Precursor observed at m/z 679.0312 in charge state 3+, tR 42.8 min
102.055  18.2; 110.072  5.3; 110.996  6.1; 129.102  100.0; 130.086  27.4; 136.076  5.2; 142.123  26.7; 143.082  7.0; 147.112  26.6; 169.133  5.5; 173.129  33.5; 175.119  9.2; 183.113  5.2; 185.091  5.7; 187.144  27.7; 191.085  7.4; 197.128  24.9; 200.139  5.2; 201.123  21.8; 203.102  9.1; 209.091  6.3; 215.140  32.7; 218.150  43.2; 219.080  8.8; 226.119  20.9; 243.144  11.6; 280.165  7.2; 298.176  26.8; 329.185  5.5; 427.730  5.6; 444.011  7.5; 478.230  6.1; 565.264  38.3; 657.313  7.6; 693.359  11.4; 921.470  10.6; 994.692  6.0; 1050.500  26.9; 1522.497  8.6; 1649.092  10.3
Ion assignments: 147.112 is y1, 218.150 is y2, 478.230 is y4, 565.264 is y5, 693.359 is y6, 921.470 is y8, 215.140 is b2, 129.102 is y1-H2O, 130.086 is y1-NH3, 200.139 is y2-H2O, 201.123 is y2-NH3, 329.185 is y3-H2O, 197.128 is b2-H2O, 298.176 is b3-H2O, 187.144 is a2, 185.091 is internal TT-H2O, 191.085 is internal SM-CO, 203.102 is internal TT, 219.080 is internal SM, 243.144 is internal NK, 102.055 is Imm-E
Proposed peptide: LTTVNKNTIEDLKSMEAK
Estimated confidence: very likely
Molecular formula: C86H151N23O31S
Stretches of unproven order: L1-T2, T3-E10, D11-L12, M15-E16

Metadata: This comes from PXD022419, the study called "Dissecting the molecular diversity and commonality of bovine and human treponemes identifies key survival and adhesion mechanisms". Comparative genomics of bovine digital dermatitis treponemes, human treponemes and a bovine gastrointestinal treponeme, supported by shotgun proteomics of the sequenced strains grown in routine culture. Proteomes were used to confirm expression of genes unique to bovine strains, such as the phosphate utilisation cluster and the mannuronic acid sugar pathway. Recorded for this sample: material: cell pellet. The digesting enzyme was trypsin. Note that the instrument was Q Exactive.